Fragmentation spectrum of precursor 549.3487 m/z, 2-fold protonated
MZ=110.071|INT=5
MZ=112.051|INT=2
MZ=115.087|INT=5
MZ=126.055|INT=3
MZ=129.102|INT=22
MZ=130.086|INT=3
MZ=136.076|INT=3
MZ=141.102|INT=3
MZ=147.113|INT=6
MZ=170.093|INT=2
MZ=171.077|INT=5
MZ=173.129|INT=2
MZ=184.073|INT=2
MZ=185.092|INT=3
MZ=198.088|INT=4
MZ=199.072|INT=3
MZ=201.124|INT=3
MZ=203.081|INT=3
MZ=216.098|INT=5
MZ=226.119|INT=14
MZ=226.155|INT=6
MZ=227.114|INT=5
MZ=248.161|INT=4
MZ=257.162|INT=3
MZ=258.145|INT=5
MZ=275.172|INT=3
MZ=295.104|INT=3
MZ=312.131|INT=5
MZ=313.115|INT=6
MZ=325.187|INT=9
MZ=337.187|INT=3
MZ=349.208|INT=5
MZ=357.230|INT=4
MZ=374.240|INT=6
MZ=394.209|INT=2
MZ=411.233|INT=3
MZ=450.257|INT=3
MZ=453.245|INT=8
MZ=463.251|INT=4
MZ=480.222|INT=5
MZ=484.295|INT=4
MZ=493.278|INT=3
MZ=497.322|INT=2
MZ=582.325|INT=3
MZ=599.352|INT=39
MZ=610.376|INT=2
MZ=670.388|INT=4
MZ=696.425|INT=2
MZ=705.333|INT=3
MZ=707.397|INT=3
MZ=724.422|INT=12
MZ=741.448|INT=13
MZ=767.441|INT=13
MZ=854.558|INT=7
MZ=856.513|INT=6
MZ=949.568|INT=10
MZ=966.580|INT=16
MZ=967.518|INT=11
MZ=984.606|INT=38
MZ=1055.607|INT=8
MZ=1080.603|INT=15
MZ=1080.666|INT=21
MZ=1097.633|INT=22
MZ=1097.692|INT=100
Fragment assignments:
m/z 227.114: b2-NH3
m/z 411.233: b7-NH3++
m/z 497.322: y8-NH3++
m/z 610.376: b5-NH3
m/z 724.422: b6-NH3
m/z 741.448: b6
m/z 854.558: y7
m/z 949.568: b8-NH3
m/z 966.580: b8
m/z 1097.692: prec
Candidate: SRKVRNPKL - high, 90%
Calculated monoisotopic mass: 1096.6829 Da | Share of listed intensity explained: 31% | Bond coverage: 3 of 8 | Protein's organism: Homo sapiens | Residues whose order the peaks leave open: S1-R2, K3-N6, P7-K8
Probable second peptide in the scan: QSNPAPQVQK (2+), giving y1 147.113, b2 216.098, y2 275.172, y3 374.240, y5 599.352, y6 670.388, y7 767.441

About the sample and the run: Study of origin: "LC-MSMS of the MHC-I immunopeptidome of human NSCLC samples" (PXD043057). The sample analysed here came from Homo sapiens. The sample: material: lung tumor tissue; clinical group: non-small cell lung carcinoma; extract: MHC class I immunoprecipitation (W6/32), eluted peptides. Note that the peptides were measured with no protease digestion. The instrument used was orbitrap.